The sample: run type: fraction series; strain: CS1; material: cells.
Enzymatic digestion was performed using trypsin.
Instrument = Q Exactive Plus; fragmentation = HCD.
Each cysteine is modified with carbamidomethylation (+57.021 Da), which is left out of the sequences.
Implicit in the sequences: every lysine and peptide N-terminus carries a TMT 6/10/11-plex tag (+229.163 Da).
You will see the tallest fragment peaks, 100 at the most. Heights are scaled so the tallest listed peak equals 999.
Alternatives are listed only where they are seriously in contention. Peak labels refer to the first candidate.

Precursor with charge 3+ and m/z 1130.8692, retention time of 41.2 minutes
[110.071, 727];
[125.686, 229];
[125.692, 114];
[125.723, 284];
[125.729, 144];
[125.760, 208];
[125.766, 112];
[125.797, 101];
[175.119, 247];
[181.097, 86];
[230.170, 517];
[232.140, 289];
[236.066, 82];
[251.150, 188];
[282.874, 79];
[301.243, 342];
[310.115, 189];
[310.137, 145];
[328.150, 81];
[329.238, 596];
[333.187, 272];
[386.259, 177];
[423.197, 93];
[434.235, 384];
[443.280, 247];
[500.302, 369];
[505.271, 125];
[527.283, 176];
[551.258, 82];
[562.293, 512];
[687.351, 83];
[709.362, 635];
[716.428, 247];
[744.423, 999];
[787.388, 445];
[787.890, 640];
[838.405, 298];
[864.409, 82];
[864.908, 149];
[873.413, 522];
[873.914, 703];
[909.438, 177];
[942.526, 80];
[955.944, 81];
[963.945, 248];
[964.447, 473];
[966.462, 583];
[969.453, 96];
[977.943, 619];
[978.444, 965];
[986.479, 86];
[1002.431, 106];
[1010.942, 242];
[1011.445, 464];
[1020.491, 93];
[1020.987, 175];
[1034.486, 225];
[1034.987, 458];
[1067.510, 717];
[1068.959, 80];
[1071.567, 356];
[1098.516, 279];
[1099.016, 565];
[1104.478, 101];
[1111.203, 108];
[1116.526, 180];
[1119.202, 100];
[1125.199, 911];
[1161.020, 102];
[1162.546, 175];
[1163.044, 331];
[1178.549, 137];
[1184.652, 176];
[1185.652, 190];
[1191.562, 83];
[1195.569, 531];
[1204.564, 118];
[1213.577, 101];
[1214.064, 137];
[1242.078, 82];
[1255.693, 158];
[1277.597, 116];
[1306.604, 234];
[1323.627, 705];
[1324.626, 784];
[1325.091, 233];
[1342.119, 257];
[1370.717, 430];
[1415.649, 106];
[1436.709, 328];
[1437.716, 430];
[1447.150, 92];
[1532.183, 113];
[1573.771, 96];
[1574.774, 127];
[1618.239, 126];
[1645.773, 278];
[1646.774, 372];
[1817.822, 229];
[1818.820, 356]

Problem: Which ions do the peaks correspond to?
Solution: [(175.119, "y(1)"), (232.140, "y(2)"), (333.187, "y(3)"), (434.235, "y(4)"), (505.271, "y(5)"), (562.293, "y(6)"), (709.362, "y(7)"), (838.405, "y(8)"), (909.438, "y(9)"), (966.462, "y(10)"), (1067.510, "y(11)"), (1195.569, "y(12)"), (1323.627, "y(13)"), (1436.709, "y(14)"), (1573.771, "y(15)"), (787.388, "y(15)^2"), (873.413, "y(17)^2"), (1010.942, "y(19)^2"), (329.238, "b(1)"), (386.259, "b(2)"), (443.280, "b(3)"), (500.302, "b(4)"), (744.423, "b(6)"), (942.526, "b(8)"), (1071.567, "b(9)"), (1184.652, "b(10)"), (1255.693, "b(11)"), (1370.717, "b(12)"), (1645.773, "b(14)"), (1817.822, "b(16)"), (977.943, "b(17)^2"), (1034.486, "b(18)^2"), (1098.516, "b(19)^2"), (1162.546, "b(20)^2"), (1178.549, "y(12)-17"), (1306.604, "y(13)-17"), (864.409, "y(17)-18^2"), (1002.431, "y(19)-17^2"), (1204.564, "b(21)-17^2"), (301.243, "a(1)"), (716.428, "a(6)"), (1125.199, "p-17^3"), (251.150, "int HL"), (310.115, "int GDH"), (310.137, "int PTE-18"), (328.150, "int PTE"), (423.197, "int GDHL"), (110.071, "imm(H)"), (230.170, "tag ion"), (787.890, "y(15)^2 M+1"), (864.908, "y(17)-18^2 M+1"), (873.914, "y(17)^2 M+1"), (978.444, "b(17)^2 M+1"), (1011.445, "y(19)^2 M+1"), (1034.987, "b(18)^2 M+1"), (1099.016, "b(19)^2 M+1"), (1163.044, "b(20)^2 M+1"), (1185.652, "b(10) M+1"), (1324.626, "y(13) M+1"), (1437.716, "y(14) M+1"), (1574.774, "y(15) M+1"), (1646.774, "b(14) M+1"), (1818.820, "b(16) M+1")]

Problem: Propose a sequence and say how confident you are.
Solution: VGGGPFPTELADCDGDHLQQTGAEFGATTGR, 99%

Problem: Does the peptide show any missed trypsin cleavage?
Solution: No site was missed.

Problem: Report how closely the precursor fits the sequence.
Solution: Using the theoretical m/z of 1130.8668, one obtains an error of +2.1 ppm.

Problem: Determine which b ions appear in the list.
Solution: b1, b2, b3, b4, b6, b8, b9, b10, b11, b12, b14, b16, b17, b18, b19 and b20.

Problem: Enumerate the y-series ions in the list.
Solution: y1, y2, y3, y4, y5, y6, y7, y8, y9, y10, y11, y12, y13, y14, y15, y17 and y19.